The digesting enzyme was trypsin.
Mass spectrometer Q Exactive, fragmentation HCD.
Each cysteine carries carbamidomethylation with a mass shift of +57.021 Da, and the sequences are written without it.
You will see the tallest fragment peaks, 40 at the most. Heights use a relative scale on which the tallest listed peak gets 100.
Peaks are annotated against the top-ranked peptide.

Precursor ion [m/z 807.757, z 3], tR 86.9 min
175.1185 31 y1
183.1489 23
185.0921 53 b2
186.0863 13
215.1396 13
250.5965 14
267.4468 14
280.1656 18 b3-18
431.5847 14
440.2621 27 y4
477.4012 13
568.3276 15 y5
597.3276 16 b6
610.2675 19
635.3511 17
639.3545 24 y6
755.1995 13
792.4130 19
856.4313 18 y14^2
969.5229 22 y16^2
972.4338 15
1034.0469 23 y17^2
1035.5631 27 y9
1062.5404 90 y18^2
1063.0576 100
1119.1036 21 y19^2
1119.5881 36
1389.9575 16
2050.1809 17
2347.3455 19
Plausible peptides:
* SPIGELIEN[Deamidated]RFEPWLAQPPAR - 90%
Mods: deamidation on N9
Molecular formula: C111H169N29O32
Calculated mass: 2420.2488 Da
Share of listed intensity explained: 50%
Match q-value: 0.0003